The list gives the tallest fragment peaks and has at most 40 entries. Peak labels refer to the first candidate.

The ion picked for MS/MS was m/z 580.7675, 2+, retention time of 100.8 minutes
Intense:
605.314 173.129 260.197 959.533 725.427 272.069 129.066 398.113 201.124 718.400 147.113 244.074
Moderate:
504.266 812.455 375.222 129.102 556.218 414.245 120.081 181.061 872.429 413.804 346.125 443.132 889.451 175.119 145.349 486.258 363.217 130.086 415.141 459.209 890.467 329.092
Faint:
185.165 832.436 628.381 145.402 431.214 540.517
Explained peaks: 147.113 [y1+ +K], 260.197 [y2+ +L], 375.222 [y3+ +D], 504.266 [y4+ +E], 605.314 [y5+ +T], 718.400 [y6+ +L], 832.436 [y7+ +N], 889.451 [y8+ +G], 272.069 [b2+ +[Gln->pyro-Glu]-QC[Carbamidomethyl]], 329.092 [b3+ +G], 443.132 [b4+ +N], 556.218 [b5+ +L], 129.102 [y1-H2O+], 130.086 [y1-NH3+], 486.258 [y4-H2O+], 872.429 [y8-NH3+], 244.074 [a2+], 415.141 [a4+], 346.125 [int. TED], 459.209 [int. LTED]
Interpretation: [Gln->pyro-Glu]-QC[Carbamidomethyl]GNLTEDLK [99%]
Chemical formula: C47H77N13O19S
Theoretical neutral mass: 1159.5179 Da
Precursor error: +2.2 ppm
Bonds covered: 8 of 9
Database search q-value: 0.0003
Organism: Homo sapiens
Precursor neutral mass: 1159.520 Da
Order not shown by the fragments: Q1-C2

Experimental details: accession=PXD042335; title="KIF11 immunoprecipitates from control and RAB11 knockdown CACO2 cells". Organism(s): Homo sapiens. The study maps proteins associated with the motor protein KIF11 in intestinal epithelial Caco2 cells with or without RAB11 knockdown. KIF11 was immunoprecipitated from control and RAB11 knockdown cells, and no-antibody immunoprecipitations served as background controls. The digesting enzyme was trypsin. Spectra were acquired by HCD fragmentation; the instrument was Q Exactive HF.